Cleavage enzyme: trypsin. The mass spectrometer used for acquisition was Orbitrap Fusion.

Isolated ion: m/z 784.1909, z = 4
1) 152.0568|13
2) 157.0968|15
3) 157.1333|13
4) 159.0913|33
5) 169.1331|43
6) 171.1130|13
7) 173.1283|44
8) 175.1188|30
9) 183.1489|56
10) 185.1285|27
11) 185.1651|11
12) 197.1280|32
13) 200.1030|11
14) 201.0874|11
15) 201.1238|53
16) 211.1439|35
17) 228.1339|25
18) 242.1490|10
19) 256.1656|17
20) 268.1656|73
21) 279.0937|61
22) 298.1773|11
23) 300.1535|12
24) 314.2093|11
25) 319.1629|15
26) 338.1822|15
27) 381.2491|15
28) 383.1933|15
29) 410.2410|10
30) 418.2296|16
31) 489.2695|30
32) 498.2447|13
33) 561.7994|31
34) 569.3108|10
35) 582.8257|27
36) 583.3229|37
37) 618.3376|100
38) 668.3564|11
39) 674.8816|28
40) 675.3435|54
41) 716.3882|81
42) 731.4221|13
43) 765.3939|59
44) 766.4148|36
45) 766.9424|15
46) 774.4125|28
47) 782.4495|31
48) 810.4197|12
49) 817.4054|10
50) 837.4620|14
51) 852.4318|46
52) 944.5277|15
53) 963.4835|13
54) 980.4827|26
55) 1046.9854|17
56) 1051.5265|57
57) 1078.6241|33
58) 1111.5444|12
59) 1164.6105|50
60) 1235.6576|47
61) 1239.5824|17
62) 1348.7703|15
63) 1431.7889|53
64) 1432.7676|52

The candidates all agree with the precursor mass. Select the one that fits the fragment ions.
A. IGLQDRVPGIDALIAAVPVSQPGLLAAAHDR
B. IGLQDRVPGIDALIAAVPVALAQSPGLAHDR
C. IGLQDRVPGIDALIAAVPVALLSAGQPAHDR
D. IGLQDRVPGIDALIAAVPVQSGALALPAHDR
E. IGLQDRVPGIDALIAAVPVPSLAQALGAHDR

It is B, IGLQDRVPGIDALIAAVPVALAQSPGLAHDR.

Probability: 0.99
Peak labels: 175.1188 [y1], 498.2447 [y4], 668.3564 [y6], 765.3939 [y7], 852.4318 [y8], 980.4827 [y9], 1051.5265 [y10], 1164.6105 [y11], 1431.7889 [y14], 716.3882 [y14(2+)], 171.1130 [b2], 782.4495 [b7], 582.8257 [b11(2+)], 1235.6576 [b12], 618.3376 [b12(2+)], 1348.7703 [b13], 674.8816 [b13(2+)], 731.4221 [b14(2+)], 766.9424 [b15(2+)], 242.1490 [AAV internal], 256.1656 [IAA internal], 268.1656 [PGI internal], 300.1535 [IDA internal], 381.2491 [PVAL internal], 383.1933 [PGID internal], 583.3229 [b11(2+) iso1]